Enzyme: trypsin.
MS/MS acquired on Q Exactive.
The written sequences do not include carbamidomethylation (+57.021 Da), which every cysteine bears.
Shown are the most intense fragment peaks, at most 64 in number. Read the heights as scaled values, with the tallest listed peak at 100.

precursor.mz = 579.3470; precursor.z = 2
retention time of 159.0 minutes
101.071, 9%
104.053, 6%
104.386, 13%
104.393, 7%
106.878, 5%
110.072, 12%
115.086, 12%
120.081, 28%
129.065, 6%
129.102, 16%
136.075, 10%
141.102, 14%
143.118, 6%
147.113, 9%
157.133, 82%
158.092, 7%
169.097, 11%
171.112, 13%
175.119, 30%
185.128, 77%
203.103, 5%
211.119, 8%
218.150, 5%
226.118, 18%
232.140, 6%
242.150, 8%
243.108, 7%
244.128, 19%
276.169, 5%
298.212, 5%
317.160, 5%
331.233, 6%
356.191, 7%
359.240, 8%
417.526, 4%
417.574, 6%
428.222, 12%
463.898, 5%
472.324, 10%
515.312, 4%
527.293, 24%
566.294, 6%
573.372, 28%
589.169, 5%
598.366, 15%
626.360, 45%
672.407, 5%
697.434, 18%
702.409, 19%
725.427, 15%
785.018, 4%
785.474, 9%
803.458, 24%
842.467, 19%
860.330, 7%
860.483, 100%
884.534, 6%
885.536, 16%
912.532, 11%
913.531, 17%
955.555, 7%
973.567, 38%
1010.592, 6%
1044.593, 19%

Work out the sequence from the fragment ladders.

From precursor m/z 579.3470 and charge 2+, the neutral mass comes to 1156.679 Da.

y series, read from the C-terminus, starting from water plus a proton (19.018):
y1 175.119: +156.101 = R
y3 359.240: +184.121 = a gap that fits A + L/I (order open)
y4 472.324: +113.084 = L/I
y5 573.372: +101.048 = T
y6 702.409: +129.037 = E
y7 803.458: +101.049 = T
y8 860.483: +57.025 = G
y9 973.567: +113.084 = L/I
MH+ exceeds the last y ion by 184.12, corresponding to a gap that fits A + L/I (order open)

The b series is read from the N-terminus and starts from a proton (1.007):
b2 185.128: +184.121 = a gap that fits A + L/I (order open)
b3 298.212: +113.084 = L/I

Putting the steps together: <gap 184.121>LGTETL<gap 184.121>R. This is not a full sequence. Read L as L or I.

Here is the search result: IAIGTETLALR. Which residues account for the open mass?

184.121 Da is IA, whose residues add up to 184.121.
184.121 Da is AL, whose residues add up to 184.121.
Peptide mass: 1156.682 Da (calculated).

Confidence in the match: secure, 99%
Peak assignments:
int. IG-CO	143.12
a2	157.13
y1-NH3	158.09
int. IG	171.11
y1	175.12
b2	185.13
int. AIG	242.15
b3	298.21
y3	359.24
y4	472.32
y5	573.37
y6	702.41
y7	803.46
y8-H2O	842.47
y8	860.48
y9-H2O	955.56
y9	973.57
Apparently also in the isolation window: ARAEVVVPQLNQVLAK, 3+, precursor 579.01. Ions: y1 147.11, y2 218.15, y3 331.23, b4 428.22, b5 527.29, b6 626.36, y6 672.41, b7 725.43, y9 1010.59